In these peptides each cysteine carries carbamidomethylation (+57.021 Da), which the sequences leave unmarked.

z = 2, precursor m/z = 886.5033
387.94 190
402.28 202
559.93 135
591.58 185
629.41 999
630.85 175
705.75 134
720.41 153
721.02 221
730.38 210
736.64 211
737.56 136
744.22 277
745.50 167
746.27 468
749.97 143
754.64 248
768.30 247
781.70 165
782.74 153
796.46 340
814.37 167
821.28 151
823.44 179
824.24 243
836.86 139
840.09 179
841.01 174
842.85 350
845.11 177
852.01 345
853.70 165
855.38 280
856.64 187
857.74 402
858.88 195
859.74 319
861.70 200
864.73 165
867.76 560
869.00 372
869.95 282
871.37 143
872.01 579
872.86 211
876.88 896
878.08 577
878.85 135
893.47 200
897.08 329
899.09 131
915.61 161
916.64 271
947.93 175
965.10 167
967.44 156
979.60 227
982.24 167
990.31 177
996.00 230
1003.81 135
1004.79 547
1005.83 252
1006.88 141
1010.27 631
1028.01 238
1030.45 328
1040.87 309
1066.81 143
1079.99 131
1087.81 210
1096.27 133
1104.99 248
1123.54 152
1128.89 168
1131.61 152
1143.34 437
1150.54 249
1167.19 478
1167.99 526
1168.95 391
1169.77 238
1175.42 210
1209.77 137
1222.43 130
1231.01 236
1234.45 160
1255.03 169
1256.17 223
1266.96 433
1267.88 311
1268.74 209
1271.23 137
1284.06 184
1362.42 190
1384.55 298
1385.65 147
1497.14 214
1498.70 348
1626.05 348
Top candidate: TYQLVYFLDKILQK 99%
Modified residues: none | Theoretical neutral mass: 1770.9920 Da | Error: +0.0 ppm | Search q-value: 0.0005 | Measured neutral mass: 1770.992 Da | Stretches of unproven order: T1-Y2, Q3-L4, L8-D9, K10-Q13
Interpreted peaks:
  629.41 y5
  754.64 y12^2+
  857.74 y7
  858.88 y7 isotope
  915.61 b7
  1004.79 y8
  1005.83 y8 isotope
  1167.99 y9
  1168.95 y9 isotope
  1266.96 y10
  1267.88 y10 isotope
  1626.05 b13

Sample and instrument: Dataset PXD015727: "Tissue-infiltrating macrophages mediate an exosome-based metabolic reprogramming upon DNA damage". Material from Mus musculus was analysed. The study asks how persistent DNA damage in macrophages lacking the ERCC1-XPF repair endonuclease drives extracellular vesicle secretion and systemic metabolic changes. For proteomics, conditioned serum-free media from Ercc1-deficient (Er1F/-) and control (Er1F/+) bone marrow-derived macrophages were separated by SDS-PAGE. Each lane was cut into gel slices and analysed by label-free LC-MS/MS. Recorded for this sample: run type: fraction series; material: bone marrow-derived macrophage conditioned medium; medium: serum-free medium; time: 24 hours culture; extract: SDS-PAGE gel slices, in-gel trypsin digest. Enzyme used for proteolysis: trypsin. Which instrument? LTQ Orbitrap. The fragment scans are low resolution (about ±0.5 m/z).